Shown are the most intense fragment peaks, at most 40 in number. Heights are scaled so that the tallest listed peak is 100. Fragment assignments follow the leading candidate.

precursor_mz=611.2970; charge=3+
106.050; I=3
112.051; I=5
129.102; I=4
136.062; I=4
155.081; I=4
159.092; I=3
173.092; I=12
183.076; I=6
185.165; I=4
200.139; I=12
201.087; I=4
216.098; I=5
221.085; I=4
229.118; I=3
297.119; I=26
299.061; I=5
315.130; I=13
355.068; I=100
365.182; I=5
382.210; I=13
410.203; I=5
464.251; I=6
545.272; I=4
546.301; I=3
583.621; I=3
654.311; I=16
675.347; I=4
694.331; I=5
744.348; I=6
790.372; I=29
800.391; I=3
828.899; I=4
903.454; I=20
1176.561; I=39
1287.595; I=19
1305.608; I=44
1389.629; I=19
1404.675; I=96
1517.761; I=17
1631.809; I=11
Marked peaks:
| m/z | ion |
|---|---|
| 546.301 | y4 |
| 675.347 | y5 |
| 790.372 | y6 |
| 903.454 | y7 |
| 545.272 | y8++ |
| 1176.561 | y9 |
| 1305.608 | y10 |
| 1404.675 | y11 |
| 1517.761 | y12 |
| 1631.809 | y13 |
| 201.087 | b2 |
| 315.130 | b3 |
| 1287.595 | y10-H2O |
| 694.331 | y11-NH3++ |
| 183.076 | b2-H2O |
| 297.119 | b3-H2O |
| 410.203 | b4-H2O |
| 173.092 | a2 |
| 229.118 | internal VE |
| 159.092 | immonium W |
Interpretation: EANIVESWIDEKENR, probability 99%
Mods: none
Measured neutral mass: 1830.869 Da

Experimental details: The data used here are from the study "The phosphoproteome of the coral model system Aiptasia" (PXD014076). The biological material was derived from Exaiptasia diaphana. The sample: material: whole anemones; extract: TiO2 phosphopeptide enrichment after high pH fractionation. The digestion used trypsin. Fragment peaks have been charge-reduced to 1+ wherever their charge could be determined.